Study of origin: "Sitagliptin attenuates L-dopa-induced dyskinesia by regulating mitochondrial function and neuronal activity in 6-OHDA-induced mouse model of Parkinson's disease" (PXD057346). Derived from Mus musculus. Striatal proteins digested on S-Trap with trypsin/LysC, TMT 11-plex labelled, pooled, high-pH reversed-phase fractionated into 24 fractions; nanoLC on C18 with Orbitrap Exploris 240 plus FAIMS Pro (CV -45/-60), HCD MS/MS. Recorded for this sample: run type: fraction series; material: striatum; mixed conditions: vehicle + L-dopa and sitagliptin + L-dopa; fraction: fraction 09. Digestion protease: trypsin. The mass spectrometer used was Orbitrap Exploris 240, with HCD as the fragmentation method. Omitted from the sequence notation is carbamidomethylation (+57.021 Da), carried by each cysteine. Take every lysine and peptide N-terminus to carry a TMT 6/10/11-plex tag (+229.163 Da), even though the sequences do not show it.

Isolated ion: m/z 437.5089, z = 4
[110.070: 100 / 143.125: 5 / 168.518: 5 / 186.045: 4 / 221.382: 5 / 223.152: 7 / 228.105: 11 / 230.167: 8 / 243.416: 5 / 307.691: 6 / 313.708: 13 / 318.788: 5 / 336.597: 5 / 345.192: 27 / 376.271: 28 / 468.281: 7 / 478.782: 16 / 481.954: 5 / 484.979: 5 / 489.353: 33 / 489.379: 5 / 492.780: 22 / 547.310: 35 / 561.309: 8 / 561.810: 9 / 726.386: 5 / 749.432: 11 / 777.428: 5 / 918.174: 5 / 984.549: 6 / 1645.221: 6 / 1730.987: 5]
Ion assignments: 376.271 [y1] | 489.353 [y2] | 313.708 [y3(2+)] | 468.281 [y9(3+)] | 345.192 [b1] | 307.691 [b3(2+)] | 984.549 [b6] | 492.780 [b6(2+)] | 561.309 [b7(2+)] | 726.386 [b4-NH3] | 110.070 [imm. H] | 230.167 [intact tag] | 561.810 [b7(2+) isotope]
Call: DLREIQHHLK
Estimated probability: 0.99
Mods: only the fixed ones
Monoisotopic mass: 1746.0306 Da
Precursor mass error: -13.8 ppm
Bond coverage: 6 of 9
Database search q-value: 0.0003
Source protein: Endophilin-A1 (Sh3gl2, Q62420)
Species: Mus musculus
Residues the ladder does not order: L2-R3, E4-Q6